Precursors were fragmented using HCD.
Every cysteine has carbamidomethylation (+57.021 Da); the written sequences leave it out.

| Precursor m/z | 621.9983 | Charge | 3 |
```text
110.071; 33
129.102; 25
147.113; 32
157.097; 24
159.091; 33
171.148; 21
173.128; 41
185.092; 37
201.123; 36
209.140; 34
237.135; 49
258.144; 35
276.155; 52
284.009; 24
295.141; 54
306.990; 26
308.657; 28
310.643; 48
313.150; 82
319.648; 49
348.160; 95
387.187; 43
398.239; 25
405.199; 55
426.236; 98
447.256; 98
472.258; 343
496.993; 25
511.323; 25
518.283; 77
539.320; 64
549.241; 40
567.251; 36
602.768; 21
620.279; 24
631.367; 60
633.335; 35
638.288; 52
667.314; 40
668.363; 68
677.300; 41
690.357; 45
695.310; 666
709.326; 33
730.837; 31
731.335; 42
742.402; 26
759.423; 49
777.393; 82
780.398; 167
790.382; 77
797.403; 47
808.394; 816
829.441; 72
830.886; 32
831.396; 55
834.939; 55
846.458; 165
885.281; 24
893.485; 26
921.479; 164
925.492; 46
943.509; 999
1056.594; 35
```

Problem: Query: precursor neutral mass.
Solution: First m/z − 1.00728, then × 3: 1862.973 Da.

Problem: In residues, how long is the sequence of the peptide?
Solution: Residues: 18.

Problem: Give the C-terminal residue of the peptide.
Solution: Lysine, written K.

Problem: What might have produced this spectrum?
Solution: HVEGGSAGLIPSQLLEEK [almost certain]

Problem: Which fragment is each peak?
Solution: 110.07 = immonium H, 129.10 = y1-H2O, 147.11 = y1, 157.10 = internal PS-CO, 185.09 = internal PS, 209.14 = a2, 237.14 = b2, 258.14 = y2-H2O, 276.16 = y2, 295.14 = internal PSQ-H2O, 310.64 = b7-H2O++, 313.15 = internal PSQ, 319.65 = b7++, 348.16 = b8++, 387.19 = y3-H2O, 405.20 = y3, 426.24 = internal IPSQ, 472.26 = y8++, 518.28 = y4, 539.32 = internal PSQLL, 549.24 = b6-H2O, 567.25 = b6, 620.28 = b7-H2O, 631.37 = y5, 638.29 = b7, 667.31 = a8, 668.36 = internal PSQLLE, 677.30 = b8-H2O, 695.31 = b8, 742.40 = y6-NH3, 759.42 = y6, 780.40 = a9, 790.38 = b9-H2O, 808.39 = b9, 846.46 = y7, 893.49 = a10, 921.48 = b10, 925.49 = y8-H2O, 943.51 = y8, 1056.59 = y9

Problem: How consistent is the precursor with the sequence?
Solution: Referenced to the computed m/z of 621.9985, the error is -0.4 ppm.

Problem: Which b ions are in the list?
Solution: b2, b6, b7, b8, b9 and b10.

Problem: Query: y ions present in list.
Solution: y1, y2, y3, y4, y5, y6, y7, y8 and y9.